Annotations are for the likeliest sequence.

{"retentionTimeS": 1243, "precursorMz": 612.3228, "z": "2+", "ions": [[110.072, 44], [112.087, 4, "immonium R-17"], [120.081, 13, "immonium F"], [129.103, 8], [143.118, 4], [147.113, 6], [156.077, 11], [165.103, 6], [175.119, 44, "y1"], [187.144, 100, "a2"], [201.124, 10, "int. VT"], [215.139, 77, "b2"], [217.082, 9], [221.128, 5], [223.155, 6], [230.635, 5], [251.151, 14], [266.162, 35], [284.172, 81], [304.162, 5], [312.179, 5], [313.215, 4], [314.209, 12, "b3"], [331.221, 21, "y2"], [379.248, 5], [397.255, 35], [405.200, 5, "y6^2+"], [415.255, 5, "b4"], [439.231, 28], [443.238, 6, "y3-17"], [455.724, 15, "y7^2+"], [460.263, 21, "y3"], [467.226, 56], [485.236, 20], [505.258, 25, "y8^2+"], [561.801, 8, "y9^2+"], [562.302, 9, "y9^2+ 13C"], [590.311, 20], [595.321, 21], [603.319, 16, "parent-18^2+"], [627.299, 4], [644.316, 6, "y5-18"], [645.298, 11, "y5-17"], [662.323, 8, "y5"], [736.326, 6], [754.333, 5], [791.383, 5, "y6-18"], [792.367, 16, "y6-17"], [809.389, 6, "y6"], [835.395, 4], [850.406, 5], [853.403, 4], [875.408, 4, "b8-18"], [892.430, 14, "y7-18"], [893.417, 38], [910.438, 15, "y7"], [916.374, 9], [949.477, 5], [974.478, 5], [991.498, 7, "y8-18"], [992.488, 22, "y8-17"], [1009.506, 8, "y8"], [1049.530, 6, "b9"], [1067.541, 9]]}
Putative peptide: TLVTFSDERR [99%]
Modifications: none | Theoretical neutral mass: 1222.6306 Da | Mass error: +0.4 ppm | Intensity explained: 50% | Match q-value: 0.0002 | Precursor neutral mass: 1222.631 Da

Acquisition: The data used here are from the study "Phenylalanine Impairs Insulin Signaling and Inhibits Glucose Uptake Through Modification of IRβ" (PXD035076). Taxonomy: Homo sapiens. Experimental condition: strain: HepG2; material: cells; genotype: ectopic expression of FLAG-tagged insulin receptor; extract: anti-FLAG immunoprecipitation of insulin receptor, on-bead trypsin digest. Proteolytic enzyme: trypsin. Data were collected with HCD fragmentation on Orbitrap Fusion Lumos.